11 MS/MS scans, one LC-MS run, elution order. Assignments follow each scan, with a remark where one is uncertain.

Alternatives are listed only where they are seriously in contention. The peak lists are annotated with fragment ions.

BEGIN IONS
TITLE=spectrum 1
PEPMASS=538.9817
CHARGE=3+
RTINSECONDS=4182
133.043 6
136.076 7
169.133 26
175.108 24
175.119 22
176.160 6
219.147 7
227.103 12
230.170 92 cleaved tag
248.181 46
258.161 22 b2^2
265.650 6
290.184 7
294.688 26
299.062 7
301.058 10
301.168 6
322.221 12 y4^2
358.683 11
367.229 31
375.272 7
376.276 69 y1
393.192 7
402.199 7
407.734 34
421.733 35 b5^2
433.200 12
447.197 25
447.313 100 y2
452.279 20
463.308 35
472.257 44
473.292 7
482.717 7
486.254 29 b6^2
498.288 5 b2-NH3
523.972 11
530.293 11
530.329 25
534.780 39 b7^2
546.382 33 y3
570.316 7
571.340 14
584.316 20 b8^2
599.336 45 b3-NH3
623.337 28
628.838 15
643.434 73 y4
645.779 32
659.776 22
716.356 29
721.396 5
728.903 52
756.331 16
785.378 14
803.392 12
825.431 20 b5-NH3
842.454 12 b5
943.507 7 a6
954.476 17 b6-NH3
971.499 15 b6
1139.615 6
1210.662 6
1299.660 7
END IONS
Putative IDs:
  [TMT6plex]-ERTPEEPVAK[TMT6plex] isolated at M+1 | firm

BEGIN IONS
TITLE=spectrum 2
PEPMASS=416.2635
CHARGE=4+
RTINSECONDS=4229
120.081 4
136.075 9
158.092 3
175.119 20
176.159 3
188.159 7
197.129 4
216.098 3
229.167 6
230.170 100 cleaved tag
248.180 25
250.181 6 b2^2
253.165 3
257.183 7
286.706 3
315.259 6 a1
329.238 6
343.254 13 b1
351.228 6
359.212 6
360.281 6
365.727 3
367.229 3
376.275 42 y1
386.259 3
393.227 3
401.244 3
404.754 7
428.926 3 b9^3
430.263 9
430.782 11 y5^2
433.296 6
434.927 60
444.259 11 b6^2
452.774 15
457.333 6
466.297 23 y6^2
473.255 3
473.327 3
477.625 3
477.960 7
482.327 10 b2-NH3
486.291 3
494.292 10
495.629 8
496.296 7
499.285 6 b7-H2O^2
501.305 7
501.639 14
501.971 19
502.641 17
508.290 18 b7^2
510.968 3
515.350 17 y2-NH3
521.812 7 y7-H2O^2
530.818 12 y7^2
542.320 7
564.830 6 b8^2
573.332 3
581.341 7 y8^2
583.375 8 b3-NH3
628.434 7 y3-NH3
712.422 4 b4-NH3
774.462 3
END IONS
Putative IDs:
  [TMT6plex]-IRTEASQIRK[TMT6plex] isolated at M+2 | firm

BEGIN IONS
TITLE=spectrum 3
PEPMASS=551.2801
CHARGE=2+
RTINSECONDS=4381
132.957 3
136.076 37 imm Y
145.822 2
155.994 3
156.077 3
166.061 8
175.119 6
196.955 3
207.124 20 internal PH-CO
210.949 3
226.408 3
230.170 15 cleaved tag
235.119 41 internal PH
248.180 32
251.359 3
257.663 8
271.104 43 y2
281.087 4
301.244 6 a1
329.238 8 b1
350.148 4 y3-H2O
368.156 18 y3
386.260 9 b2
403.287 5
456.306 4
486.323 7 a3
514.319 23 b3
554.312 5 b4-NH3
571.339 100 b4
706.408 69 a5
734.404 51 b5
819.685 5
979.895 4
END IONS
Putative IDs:
  [TMT6plex]-VGQGYPHD | firm

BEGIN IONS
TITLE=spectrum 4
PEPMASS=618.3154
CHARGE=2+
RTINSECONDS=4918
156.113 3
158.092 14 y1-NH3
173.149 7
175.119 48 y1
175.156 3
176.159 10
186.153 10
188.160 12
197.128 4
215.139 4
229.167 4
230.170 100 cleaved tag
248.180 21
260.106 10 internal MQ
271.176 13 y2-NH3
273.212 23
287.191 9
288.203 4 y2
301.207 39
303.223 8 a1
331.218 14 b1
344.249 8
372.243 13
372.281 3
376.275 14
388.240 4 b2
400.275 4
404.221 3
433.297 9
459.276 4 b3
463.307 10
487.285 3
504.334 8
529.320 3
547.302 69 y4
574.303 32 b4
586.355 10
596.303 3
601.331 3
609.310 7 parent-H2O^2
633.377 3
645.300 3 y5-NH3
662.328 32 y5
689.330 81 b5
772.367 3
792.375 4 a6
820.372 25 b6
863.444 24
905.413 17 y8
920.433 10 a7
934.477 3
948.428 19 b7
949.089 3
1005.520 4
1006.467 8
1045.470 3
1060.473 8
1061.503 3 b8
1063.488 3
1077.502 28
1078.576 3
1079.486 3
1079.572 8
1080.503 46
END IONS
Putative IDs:
  [TMT6plex]-TGADDMQIR | firm

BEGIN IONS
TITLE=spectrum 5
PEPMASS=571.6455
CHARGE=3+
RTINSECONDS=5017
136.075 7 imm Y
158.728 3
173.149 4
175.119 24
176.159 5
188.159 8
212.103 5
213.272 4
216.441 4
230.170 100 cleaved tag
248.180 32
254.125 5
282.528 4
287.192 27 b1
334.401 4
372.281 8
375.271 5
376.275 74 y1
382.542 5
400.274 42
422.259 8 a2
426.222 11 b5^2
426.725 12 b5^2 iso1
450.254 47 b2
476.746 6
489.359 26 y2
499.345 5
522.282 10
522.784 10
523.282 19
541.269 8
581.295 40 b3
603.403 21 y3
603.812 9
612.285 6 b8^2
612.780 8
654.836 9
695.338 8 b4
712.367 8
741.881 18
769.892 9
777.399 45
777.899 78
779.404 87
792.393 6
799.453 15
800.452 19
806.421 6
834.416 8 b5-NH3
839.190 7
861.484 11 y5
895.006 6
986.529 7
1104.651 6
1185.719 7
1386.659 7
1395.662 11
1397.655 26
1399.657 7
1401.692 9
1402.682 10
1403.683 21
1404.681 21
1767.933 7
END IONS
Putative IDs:
  [TMT6plex]-GYMNREENLK[TMT6plex] isolated at M+1 | firm

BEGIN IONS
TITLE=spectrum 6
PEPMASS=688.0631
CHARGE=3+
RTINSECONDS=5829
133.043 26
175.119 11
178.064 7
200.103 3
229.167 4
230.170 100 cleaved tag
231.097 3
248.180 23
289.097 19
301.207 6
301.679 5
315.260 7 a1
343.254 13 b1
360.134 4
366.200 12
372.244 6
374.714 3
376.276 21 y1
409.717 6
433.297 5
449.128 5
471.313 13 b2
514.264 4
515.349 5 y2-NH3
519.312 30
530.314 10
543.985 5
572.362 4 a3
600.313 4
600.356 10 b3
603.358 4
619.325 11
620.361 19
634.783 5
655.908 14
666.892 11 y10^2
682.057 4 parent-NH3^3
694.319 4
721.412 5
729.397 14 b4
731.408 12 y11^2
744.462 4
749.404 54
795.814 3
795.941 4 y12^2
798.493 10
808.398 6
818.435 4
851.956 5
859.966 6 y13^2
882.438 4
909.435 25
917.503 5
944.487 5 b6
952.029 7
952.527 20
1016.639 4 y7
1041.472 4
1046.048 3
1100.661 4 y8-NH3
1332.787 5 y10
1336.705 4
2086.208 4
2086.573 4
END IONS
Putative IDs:
  [TMT6plex]-LQEESQTATAQLRK[TMT6plex] isolated at M+1 | firm

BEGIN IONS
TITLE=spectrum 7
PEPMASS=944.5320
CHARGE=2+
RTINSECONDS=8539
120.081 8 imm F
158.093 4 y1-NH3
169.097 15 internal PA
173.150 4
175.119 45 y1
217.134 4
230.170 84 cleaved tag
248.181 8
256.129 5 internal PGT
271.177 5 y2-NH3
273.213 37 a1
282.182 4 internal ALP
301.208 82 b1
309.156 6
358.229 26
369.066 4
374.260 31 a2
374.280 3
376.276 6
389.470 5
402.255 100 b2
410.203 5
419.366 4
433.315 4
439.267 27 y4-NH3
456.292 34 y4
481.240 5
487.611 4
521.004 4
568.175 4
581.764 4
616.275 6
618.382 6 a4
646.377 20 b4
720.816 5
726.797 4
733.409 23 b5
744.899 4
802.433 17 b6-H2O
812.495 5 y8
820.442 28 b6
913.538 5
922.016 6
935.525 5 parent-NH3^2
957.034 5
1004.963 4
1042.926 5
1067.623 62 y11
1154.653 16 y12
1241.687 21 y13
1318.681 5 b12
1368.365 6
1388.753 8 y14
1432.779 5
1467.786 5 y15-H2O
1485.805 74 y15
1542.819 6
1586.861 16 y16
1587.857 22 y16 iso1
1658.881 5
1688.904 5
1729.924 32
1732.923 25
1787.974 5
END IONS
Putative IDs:
  [TMT6plex]-ATPFSSPGTATALPALR isolated at M+1 | firm

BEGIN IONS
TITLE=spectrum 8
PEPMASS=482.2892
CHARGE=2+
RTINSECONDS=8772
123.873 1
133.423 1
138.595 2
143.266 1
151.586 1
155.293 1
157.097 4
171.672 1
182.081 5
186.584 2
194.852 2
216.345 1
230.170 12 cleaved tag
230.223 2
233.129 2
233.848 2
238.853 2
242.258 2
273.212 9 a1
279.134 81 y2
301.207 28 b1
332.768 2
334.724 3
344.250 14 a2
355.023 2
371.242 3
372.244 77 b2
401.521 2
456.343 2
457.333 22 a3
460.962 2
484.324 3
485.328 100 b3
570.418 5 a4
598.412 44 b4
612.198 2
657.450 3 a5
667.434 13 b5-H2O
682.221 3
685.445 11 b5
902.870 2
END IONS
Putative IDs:
  [TMT6plex]-AAILSM[Oxidation]L | good

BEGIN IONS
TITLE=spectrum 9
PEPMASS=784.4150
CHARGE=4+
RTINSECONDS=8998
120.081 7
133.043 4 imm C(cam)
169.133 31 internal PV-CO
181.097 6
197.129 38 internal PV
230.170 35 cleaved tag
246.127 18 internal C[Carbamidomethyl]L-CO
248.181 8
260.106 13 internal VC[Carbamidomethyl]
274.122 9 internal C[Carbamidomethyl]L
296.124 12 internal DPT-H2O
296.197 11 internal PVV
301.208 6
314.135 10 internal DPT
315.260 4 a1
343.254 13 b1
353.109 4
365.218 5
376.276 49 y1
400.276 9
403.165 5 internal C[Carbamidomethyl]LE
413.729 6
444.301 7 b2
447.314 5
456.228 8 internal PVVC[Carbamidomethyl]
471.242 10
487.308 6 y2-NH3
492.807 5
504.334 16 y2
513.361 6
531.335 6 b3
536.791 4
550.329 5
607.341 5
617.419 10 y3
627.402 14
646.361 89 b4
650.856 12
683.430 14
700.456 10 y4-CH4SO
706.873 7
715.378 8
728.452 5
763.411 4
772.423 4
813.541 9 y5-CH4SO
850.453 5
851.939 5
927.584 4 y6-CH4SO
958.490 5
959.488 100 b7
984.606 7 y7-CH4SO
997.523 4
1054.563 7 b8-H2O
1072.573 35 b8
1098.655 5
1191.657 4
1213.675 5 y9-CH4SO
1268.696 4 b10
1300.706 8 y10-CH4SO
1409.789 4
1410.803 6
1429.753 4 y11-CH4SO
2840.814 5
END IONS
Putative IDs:
  [TMT6plex]-LTSDPTDIPVVC[Carbamidomethyl]LESDNGNIM[Oxidation]IQK[TMT6plex] isolated at M+1 | fair
  [TMT6plex]-LTSDPTDIPVVC[Carbamidomethyl]LESDN[Deamidated]GNIM[Oxidation]IQK[TMT6plex] | speculative
Deamidation and a 13C precursor both add about 1 Da.

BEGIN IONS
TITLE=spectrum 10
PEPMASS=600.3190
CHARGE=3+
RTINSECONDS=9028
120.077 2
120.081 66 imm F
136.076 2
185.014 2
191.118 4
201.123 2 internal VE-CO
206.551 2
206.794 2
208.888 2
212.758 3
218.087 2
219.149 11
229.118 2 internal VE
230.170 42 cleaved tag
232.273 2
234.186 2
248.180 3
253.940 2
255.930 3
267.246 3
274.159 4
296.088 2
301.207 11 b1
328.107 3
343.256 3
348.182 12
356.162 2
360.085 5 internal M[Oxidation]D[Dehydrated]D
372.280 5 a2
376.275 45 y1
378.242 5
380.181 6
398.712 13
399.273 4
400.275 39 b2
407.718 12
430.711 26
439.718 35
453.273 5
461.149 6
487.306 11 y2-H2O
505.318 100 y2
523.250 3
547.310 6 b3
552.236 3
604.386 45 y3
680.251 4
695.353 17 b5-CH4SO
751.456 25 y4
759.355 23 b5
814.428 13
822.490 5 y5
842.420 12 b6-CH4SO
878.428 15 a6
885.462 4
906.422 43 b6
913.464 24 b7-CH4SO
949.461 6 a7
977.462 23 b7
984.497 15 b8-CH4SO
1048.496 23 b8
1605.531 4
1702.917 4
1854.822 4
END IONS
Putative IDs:
  [TMT6plex]-AVM[Oxidation]D[Dehydrated]DFAAFVEK[TMT6plex] | tentative
  [TMT6plex]-AVM[Oxidation]DD[Dehydrated]FAAFVEK[TMT6plex] | tentative
Positional isomers that this scan does not fully resolve.

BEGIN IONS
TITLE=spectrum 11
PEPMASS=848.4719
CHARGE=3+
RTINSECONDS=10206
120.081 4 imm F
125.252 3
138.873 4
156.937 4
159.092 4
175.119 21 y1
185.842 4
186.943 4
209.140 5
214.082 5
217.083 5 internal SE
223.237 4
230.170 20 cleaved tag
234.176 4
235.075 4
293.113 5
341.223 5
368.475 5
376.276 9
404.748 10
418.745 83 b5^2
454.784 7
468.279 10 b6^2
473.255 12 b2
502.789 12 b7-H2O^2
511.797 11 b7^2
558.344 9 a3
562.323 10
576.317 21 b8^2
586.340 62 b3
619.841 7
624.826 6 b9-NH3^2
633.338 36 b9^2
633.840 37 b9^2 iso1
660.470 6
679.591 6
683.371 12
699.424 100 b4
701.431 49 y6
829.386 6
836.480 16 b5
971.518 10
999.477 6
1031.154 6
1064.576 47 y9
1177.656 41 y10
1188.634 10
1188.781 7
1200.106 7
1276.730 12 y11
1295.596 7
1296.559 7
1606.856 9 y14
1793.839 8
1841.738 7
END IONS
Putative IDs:
  [TMT6plex]-ENILHVSENVIFTDVNSILR isolated at M+2 | firm

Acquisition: Material from Homo sapiens was analysed. The sample: material: lung tissue; clinical group: never-smoker lung adenocarcinoma without EGFR or ALK alteration; extract: tryptic peptides, high-pH reversed-phase fraction, global proteome; fraction: 12. Protease used: trypsin. Mass spectrometer Q Exactive, fragmentation HCD.